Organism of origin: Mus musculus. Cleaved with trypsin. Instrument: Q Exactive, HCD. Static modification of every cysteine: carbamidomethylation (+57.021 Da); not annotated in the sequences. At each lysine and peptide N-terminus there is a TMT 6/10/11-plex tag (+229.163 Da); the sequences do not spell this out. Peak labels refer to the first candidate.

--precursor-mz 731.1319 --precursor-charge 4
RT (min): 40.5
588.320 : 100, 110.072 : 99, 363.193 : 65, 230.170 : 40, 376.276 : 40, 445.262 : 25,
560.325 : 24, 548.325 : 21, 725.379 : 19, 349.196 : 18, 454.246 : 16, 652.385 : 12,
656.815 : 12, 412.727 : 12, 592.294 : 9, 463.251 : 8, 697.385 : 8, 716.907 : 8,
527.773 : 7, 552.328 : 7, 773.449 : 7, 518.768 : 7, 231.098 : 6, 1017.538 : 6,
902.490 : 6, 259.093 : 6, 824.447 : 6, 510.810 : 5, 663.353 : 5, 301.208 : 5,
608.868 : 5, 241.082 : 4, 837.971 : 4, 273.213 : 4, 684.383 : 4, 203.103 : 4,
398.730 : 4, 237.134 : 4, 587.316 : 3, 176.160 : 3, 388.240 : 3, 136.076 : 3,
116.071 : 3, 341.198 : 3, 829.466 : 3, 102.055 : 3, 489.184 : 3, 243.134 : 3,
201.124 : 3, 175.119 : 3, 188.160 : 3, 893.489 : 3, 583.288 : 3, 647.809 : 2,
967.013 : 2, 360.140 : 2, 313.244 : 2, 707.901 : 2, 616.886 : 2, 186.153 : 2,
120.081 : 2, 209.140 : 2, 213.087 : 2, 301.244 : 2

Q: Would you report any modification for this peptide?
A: Yes, it bears methylation on E4 and oxidation on M15.

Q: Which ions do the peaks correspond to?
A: 376.276 y1, 548.325 y3, 663.353 y4, 510.810 y5 2+, 684.383 y8 2+, 301.208 b1, 388.240 b2, 445.262 b3, 588.320 b4, 725.379 b5, 363.193 b5 2+, 824.447 b6, 412.727 b6 2+, 463.251 b7 2+, 527.773 b8 2+, 592.294 b9 2+, 656.815 b10 2+, 652.385 y8-CH4SO 2+, 454.246 b7-H2O 2+, 518.768 b8-H2O 2+, 583.288 b9-H2O 2+, 647.809 b10-H2O 2+, 273.213 a1, 560.325 a4, 697.385 a5, 201.124 internal-VT, 203.103 internal-TE-CO, 209.140 internal-HV-CO, 213.087 internal-TE-H2O, 231.098 internal-TE, 237.134 internal-HV, 241.082 internal-EE-H2O, 243.134 internal-EI, 259.093 internal-EE, 360.140 internal-TEE, 489.184 internal-TEEE, 102.055 imm(E), 110.072 imm(H), 230.170 cleaved tag

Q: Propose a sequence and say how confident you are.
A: ASGE[+14.0157]HVTEEEIESLM[+15.9949]KDGDK, probable

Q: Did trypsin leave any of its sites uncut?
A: The chain stayed uncut after K16, which makes 1.

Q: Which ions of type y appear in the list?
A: y1, y3, y4, y5 and y8.